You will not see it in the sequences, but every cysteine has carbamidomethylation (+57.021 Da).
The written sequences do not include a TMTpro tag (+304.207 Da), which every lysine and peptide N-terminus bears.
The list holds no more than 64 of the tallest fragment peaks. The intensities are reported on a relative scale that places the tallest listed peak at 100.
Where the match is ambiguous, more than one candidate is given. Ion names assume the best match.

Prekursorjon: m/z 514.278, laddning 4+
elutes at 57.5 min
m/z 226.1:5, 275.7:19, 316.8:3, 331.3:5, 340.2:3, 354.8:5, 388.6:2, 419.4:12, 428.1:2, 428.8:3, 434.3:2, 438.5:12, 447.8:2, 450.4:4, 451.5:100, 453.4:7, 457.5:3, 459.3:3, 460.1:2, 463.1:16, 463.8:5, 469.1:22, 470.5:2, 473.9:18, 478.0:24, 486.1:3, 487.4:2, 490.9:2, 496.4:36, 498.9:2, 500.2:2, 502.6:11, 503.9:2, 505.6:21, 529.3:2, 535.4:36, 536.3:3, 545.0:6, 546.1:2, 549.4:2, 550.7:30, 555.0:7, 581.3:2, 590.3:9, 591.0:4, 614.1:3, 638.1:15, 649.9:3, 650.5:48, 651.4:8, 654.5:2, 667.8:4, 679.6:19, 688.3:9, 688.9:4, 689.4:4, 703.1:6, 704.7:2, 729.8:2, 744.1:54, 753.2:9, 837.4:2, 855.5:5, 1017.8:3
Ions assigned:
451.5: y1 +K
550.7: y2 +V
275.7: y2++
679.6: y3 +E
555.0: y8++
590.3: y9++ +A
654.5: y10++ +Q
703.1: y11++ +P
650.5: b3 +ESE
438.5: b5++ +PQ
473.9: b6++ +A
1017.8: b7 +A
638.1: b10++ +ADA
688.3: b11++ +T
753.2: b12++ +E
744.1: b12-H2O++
651.4: b3 isotope
Proposed peptide: ESEPQAAADATEVK
Conf.: 99%
Modifications: only the fixed ones; Matched intensity: 55%; Bond coverage: 9 of 13; From protein: Brain acid soluble protein 1 (Basp1, Q91XV3); Location: 39-52; Species: Mus musculus; Neutral mass: 2053.083 Da

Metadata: The sample is from Mus musculus. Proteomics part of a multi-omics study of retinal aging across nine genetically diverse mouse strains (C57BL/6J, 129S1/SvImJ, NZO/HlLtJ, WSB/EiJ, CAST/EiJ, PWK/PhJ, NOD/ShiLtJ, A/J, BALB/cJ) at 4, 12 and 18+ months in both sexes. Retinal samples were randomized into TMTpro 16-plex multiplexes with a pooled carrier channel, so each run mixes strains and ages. Experimental condition: material: retina; mixed conditions: nine mouse strains at 4, 12 and 18 months, both sexes, plus pooled carrier channel. The protein sample was treated with trypsin for digestion. Instrument and fragmentation method: Orbitrap Eclipse, CID. Fragment tolerance: 0.5 m/z.